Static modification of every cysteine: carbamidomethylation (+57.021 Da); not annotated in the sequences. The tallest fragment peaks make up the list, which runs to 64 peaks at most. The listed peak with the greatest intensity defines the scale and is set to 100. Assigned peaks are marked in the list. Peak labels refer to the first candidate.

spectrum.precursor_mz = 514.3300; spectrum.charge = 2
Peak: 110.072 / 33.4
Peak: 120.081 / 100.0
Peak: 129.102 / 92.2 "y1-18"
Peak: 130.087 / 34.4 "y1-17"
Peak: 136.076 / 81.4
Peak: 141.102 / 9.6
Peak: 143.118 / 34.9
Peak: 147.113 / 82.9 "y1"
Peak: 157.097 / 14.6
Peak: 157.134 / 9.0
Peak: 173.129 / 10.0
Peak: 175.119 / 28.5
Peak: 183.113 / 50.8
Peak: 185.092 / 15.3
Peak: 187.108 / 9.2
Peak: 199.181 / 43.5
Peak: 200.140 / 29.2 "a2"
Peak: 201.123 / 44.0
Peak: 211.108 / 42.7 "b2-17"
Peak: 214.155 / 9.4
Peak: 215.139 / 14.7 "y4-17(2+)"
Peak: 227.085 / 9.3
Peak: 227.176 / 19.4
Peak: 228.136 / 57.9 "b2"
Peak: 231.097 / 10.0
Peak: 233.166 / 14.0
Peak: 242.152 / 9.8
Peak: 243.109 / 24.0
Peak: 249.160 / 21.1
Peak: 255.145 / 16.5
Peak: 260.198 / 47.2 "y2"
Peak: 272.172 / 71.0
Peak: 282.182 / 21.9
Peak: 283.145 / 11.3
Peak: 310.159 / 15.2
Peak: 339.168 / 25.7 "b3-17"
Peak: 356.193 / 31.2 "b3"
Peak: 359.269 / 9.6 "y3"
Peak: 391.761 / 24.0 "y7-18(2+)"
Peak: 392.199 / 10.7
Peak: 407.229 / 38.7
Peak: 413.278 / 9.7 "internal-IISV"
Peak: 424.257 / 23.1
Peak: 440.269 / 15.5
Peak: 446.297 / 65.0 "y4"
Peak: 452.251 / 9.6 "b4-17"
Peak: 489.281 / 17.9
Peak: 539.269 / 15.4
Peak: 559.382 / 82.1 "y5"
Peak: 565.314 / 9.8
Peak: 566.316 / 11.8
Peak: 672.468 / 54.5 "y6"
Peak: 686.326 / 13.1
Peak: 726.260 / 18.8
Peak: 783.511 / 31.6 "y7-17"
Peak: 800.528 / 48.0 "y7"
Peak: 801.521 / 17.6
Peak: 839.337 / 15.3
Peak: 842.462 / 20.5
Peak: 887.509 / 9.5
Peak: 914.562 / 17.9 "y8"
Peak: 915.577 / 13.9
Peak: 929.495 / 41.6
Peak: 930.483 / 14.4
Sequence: LNQIISVLK
Assignment confidence: 0.99
Runners-up: none
Error: +1.7 ppm; Bonds covered: 8 of 8; Precursor neutral mass: 1026.645 Da

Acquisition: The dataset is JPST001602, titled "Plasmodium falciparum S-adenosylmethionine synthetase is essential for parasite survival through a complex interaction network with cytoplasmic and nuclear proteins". Recorded for this sample: organism: Plasmodium falciparum; strain: NF54; extract: streptavidin pull-down of biotinylated proteins; method: nanoLC-MS/MS Orbitrap Exploris 480 DDA positive mode. The digest was prepared with trypsin. MS/MS fragmentation: HCD.